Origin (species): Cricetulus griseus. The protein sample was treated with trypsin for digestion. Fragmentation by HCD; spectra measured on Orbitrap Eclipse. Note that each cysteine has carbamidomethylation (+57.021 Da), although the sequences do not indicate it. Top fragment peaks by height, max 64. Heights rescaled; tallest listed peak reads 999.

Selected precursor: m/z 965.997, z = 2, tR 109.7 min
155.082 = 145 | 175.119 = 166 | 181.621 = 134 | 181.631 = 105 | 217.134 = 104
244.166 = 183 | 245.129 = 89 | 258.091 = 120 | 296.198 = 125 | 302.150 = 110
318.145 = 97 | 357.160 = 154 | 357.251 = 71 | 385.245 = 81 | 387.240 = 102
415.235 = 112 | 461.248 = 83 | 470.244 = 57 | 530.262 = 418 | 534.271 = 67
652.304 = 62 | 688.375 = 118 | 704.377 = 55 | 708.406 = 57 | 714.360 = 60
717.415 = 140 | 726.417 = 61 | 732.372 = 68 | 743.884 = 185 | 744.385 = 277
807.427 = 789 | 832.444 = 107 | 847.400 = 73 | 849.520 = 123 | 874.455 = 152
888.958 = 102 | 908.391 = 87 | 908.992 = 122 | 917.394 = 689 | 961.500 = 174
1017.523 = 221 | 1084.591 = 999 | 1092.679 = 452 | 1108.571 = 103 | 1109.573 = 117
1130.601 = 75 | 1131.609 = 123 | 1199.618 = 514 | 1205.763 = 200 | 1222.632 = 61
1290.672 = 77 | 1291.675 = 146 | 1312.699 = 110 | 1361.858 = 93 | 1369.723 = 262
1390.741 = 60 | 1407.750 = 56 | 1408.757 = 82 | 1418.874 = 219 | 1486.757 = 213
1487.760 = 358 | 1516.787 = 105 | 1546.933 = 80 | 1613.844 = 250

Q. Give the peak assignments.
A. 175.119 -> y1 +R | 461.248 -> y4 +ATN | 688.375 -> y6 +NL | 874.455 -> y7 +W | 1084.591 -> y9 +PI | 1199.618 -> y10 +D | 1312.699 -> y11 +I | 1369.723 -> y12 +G | 1516.787 -> y13 +F | 1613.844 -> y14 +P | 807.427 -> y14++ | 888.958 -> y15++ +Y | 155.082 -> b2 +GP | 318.145 -> b3 +Y | 732.372 -> b7 | 847.400 -> b8 +D | 714.360 -> b7-H2O | 704.377 -> a7 | 302.150 -> int. PFG | 415.235 -> int. PFGI | 530.262 -> int. PFGID

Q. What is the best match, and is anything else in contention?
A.
1. GPYPFGIDPIWNLATNR (0.99)
Apparently also in the isolation window: VTIAQGGVLPNIQAVLLPK (2+, m/z 966.09): 244.166 -> y2 | 357.251 -> y3 | 385.245 -> b4 | 726.417 -> b8 | 1092.679 -> y10 | 1205.763 -> y11 | 1361.858 -> y13 | 1418.874 -> y14 | 1546.933 -> y15